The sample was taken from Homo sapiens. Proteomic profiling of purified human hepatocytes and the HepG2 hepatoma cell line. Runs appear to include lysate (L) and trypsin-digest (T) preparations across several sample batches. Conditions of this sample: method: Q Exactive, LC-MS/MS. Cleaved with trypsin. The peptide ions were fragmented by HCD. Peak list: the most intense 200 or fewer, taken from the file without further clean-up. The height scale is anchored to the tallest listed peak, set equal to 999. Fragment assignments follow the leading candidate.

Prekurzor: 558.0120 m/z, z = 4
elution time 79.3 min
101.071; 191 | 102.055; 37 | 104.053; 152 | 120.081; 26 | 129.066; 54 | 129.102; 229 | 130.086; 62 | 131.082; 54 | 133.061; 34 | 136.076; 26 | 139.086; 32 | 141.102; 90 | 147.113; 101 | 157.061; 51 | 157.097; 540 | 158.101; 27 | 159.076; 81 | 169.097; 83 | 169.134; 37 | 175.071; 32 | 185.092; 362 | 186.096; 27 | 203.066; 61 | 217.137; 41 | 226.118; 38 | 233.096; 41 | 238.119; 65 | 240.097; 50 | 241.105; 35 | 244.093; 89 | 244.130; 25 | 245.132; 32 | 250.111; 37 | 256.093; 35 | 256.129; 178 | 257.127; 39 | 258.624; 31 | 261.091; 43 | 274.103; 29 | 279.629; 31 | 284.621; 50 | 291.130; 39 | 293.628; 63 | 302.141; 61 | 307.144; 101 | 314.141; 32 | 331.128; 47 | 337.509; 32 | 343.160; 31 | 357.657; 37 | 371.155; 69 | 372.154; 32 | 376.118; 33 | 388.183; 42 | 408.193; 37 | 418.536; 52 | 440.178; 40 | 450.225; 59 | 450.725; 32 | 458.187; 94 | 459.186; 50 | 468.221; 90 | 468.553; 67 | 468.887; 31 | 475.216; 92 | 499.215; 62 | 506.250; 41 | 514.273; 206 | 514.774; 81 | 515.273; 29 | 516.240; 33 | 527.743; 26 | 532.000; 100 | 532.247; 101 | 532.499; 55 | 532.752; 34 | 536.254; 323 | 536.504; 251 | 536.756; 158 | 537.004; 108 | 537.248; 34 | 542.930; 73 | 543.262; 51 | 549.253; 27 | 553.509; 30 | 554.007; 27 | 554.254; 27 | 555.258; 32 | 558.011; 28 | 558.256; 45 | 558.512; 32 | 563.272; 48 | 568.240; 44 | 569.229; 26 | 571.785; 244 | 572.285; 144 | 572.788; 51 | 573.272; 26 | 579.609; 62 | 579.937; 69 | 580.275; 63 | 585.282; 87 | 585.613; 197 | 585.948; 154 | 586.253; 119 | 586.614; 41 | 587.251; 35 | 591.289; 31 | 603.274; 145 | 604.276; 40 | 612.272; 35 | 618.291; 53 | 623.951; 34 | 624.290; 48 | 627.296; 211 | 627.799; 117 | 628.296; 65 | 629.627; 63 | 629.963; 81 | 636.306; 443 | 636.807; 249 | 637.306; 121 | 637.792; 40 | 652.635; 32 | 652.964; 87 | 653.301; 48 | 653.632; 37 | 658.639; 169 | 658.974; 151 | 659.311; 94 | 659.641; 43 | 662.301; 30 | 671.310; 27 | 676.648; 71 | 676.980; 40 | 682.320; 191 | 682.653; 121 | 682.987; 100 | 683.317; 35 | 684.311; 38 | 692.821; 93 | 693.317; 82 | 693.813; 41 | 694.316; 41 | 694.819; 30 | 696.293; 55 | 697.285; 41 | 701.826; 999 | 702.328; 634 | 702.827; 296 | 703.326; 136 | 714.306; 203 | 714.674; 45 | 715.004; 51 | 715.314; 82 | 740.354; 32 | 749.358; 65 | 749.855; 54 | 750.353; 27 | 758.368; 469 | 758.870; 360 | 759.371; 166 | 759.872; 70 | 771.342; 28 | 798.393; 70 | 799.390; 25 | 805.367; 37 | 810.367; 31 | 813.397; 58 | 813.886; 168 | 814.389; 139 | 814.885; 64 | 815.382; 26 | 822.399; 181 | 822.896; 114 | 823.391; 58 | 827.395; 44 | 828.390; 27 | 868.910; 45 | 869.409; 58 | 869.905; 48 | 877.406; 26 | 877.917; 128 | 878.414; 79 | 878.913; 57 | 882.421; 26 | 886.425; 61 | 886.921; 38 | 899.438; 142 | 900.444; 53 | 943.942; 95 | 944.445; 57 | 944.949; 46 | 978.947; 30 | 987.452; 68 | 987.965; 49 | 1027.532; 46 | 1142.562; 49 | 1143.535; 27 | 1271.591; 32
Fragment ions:
ion	m/z
y_11 2+	701.826
y_11 2+ M+1	702.328
a_2	157.097
y_12 2+	758.368
y_10 2+	636.306
b_2	185.092
y_12 2+ M+1	758.870
y_18 4+	536.254
y_11 2+ M+2	702.827
y_18 4+ M+1	536.504
y_10 2+ M+1	636.807
y_9 2+	571.785
y_1-H2O	129.102
y_10-H2O 2+	627.296
y_8 2+	514.273
b_7	714.306
y_17 3+	682.320
imm Q	101.071
y_13 2+	822.399
b_3	256.129
y_16 3+	658.639
y_13-NH3 2+	813.886
y_12 2+ M+2	759.371
y_18 4+ M+2	536.756
imm M	104.053
y_16 3+ M+1	658.974
y_9 2+ M+1	572.285
y_7	899.438
y_13-NH3 2+ M+1	814.389
y_11 2+ M+3	703.326
y_14-NH3 2+	877.917
y_10 2+ M+2	637.306
y_17 3+ M+1	682.653
b_6	586.253
y_10-H2O 2+ M+1	627.799
y_13 2+ M+1	822.896
y_18 4+ M+3	537.004
y_1	147.113
y_2	307.144
y_17 3+ M+2	682.987
y_15 2+	943.942
y_16 3+ M+2	659.311
b_5	458.187
y_11-H2O 2+	692.821
y_11 3+	468.221
int PA-CO	141.102
int DQ	244.093
int PA	169.097
y_11-H2O 2+ M+1	693.317
b_7 M+1	715.314
y_15 3+ M+1	629.963
y_8 2+ M+1	514.774
int AS	159.076
y_14-NH3 2+ M+1	878.414
y_12 2+ M+3	759.872
y_6	798.393
int PASD	371.155
y_16 2+	987.452
y_11 3+ M+1	468.553
b_3-H2O	238.119
y_12-H2O 2+	749.358
y_10-H2O 2+ M+2	628.296
y_13-NH3 2+ M+2	814.885
y_15 3+	629.627
y_1-NH3	130.086
int PASDQ	499.215
y_14 2+	886.425
int SD	203.066
y_7 2+	450.225
y_13 2+ M+2	823.391
y_13-H2O 2+	813.397
y_15 2+ M+1	944.445
y_14-NH3 2+ M+2	878.913
b_7-H2O	696.293
y_12-H2O 2+ M+1	749.855
int AS-CO	131.082
y_7 M+1	900.444
y_9 2+ M+2	572.788
y_18 3+ M+1	715.004
int SDQQ	459.186
y_9	1142.562
y_9-NH3 2+	563.272
int SDQ	331.128
y_8	1027.532
y_15 2+ M+2	944.949
y_18 3+	714.674
a_6	558.256
b_6-H2O	568.240
b_8	827.395
y_16 3+ M+3	659.641
int ME	261.091
int LM-CO	217.137
y_11-H2O 2+ M+3	694.316
b_7-NH3	697.285
int ME-CO	233.096
y_11-H2O 2+ M+2	693.813
b_5-H2O	440.178
int QQ	257.127
y_14 2+ M+1	886.921
imm E	102.055
y_3	408.193
b_6 M+1	587.251
y_17 3+ M+3	683.317
int ASD-H2O	256.093
y_4-H2O	537.248
int MED	376.118
int SD-CO	175.071
int DQQ	372.154
int LM	245.132
y_7 2+ M+1	450.725
y_4	555.258
y_11 3+ M+2	468.887
b_4	343.160
y_14 3+	591.289
b_8-NH3	810.367
y_16-NH3 2+	978.947
parent-H2O 4+	553.509
int ASD	274.103
y_8 2+ M+2	515.273
parent 4+	558.011
a_2 M+1	158.101
b_2 M+1	186.096
y_12-H2O 2+ M+2	750.353
imm F	120.081
y_7-NH3	882.421
y_13-NH3 2+ M+3	815.382
a_8	799.390
int DK	244.130
Best match: SPASDQQLMEDKTSRFTC[Carbamidomethyl]K
Posterior probability: 0.99
Calculated mass: 2228.0202 Da; Matched intensity: 80%; Neutral mass: 2228.019 Da